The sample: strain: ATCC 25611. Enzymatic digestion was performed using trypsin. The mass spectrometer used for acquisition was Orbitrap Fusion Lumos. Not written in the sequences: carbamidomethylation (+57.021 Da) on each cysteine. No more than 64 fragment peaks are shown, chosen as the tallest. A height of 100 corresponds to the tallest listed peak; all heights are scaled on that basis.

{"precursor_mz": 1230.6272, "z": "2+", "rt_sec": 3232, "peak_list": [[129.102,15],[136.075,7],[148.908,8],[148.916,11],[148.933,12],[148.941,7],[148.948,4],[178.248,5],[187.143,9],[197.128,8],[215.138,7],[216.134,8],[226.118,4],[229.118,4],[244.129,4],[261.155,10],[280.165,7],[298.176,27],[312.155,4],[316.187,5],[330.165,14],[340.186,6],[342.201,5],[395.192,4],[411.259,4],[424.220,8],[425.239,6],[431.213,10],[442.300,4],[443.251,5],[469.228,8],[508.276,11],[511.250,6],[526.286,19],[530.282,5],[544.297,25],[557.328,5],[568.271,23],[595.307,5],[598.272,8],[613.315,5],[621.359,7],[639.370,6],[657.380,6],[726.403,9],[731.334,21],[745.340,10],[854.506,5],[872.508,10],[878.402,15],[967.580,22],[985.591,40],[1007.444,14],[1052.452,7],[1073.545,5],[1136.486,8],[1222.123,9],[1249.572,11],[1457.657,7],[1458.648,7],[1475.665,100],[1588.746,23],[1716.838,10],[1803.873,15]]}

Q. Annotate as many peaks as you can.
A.
129.102 y1-H2O+
136.075 immonium Y
187.143 a2+
197.128 b2-H2O+
215.138 b2+
216.134 int(SK)
229.118 int(ID)
244.129 y2-NH3+
261.155 y2+
298.176 b3-H2O+
312.155 int(TID-H2O)
316.187 b3+
330.165 int(TID)
340.186 int(LPE)
342.201 int(IDL)
411.259 b4-H2O+
424.220 y3+
431.213 int(TTID)
442.300 int(LSKL)
443.251 int(TIDL)
469.228 int(PELE)
511.250 y4+
526.286 b5-H2O+
544.297 b5+
568.271 y5+
598.272 int(PELEE)
639.370 b6-H2O+
657.380 b6+
726.403 b7-H2O+
731.334 y6+
745.340 int(PELEEF)
872.508 b8+
878.402 y7+
967.580 b9-H2O+
985.591 b9+
1007.444 y8+
1136.486 y9+
1222.123 parent-NH3++
1249.572 y10+
1457.657 y12-H2O+
1458.648 y12-NH3+
1475.665 y12+
1588.746 y13+
1716.838 y14+
1803.873 y15+

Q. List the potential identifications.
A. LTTIDLSKLPELEEFYGSYNK
Estimated probability: 99%
Alternatives: nothing close

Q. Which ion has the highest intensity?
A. You are looking at y12+ at m/z 1475.665, which corresponds to the last 12 residues (PELEEFYGSYNK), charge 1+.